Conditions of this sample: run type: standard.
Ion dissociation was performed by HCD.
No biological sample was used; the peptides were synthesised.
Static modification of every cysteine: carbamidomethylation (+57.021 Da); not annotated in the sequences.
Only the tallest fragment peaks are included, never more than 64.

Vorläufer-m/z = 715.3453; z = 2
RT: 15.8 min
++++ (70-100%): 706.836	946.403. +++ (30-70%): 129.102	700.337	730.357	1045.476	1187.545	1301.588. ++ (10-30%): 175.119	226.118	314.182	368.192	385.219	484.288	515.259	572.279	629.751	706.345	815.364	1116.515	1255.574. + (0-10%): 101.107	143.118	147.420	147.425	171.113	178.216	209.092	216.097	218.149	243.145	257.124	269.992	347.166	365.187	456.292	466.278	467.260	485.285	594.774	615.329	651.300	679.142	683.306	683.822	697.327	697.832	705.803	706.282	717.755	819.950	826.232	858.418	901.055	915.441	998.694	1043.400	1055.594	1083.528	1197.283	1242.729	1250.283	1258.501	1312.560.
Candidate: KNAAVMDQGPAGDR
Estimated probability: 99%
Modifications: none | Molecular formula: C57H96N20O21S | Precursor error: -1.3 ppm | Share of listed intensity explained: 79% | Cleavages seen: 11 of 13 | Precursor neutral mass: 1428.676 Da
What each peak is: {"706.836": "precursor-NH3++", "946.403": "y9", "700.337": "y7", "730.357": "b7", "1301.588": "y13", "1045.476": "y10", "1187.545": "y12", "706.345": "precursor-H2O++", "484.288": "b5", "815.364": "y8", "1116.515": "y11", "572.279": "y6", "175.119": "y1", "385.219": "b4", "515.259": "y5", "368.192": "b4-NH3", "1255.574": "b13", "314.182": "b3", "226.118": "b2-NH3", "615.329": "b6", "243.145": "b2", "651.300": "y13++", "347.166": "y3", "467.260": "b5-NH3", "858.418": "b8", "257.124": "int(NAA)", "171.113": "int(AV)", "915.441": "b9", "683.306": "y7-NH3", "456.292": "a5", "466.278": "b5-H2O", "101.107": "a1", "1083.528": "b11", "143.118": "int(AV-CO)"}